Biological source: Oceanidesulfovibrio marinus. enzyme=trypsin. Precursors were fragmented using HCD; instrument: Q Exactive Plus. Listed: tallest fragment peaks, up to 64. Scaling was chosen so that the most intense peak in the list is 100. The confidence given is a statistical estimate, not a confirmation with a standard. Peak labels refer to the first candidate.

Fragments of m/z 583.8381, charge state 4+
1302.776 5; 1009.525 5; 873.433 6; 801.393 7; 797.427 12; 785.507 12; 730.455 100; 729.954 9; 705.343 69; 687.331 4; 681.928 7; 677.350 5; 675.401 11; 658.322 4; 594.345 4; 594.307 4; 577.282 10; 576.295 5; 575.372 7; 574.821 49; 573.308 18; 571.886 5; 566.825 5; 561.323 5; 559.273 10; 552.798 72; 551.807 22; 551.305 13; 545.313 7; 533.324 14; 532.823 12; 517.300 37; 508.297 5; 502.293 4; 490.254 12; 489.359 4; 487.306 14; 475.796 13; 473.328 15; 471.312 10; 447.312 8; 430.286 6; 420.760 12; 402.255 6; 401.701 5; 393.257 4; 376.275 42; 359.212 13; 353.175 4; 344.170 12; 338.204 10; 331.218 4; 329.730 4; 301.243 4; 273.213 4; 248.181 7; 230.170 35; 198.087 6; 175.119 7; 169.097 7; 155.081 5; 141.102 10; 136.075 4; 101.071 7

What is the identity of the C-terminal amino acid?
That is lysine (K).

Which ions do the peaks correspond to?
mz,ion
376.275,y1
447.312,y2
575.372,y3
785.507,y5
393.257,y5^2+
571.886,y6^2+
681.928,y8^2+
730.455,y9^2+
487.306,y9^3+
359.212,b1
490.254,b2
577.282,b3
705.343,b4
873.433,b6
430.286,y2-NH3
559.273,b3-H2O
687.331,b4-H2O
331.218,a1
677.350,a4
675.401,int. PGYK(+229.16)
101.071,Q immonium
136.075,Y immonium
230.170,tag ion

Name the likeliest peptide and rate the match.
- (+229.16)-EMSQPAPGYK(+229.16)PIQAK(+229.16), 0.99

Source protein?
AMIN domain-containing protein (DQK91_19250, A0A6P1ZC36), residues 168 to 182; it is shared, with other genes numbering 1.

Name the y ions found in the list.
y1, y2, y3, y5, y6, y8 and y9.

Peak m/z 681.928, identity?
What appears at m/z 681.928 is y8^2+, namely the last 8 residues (GYKPIQAK), charge 2+.

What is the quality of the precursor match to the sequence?
With a calculated m/z of 583.8380, the error comes to +0.2 ppm.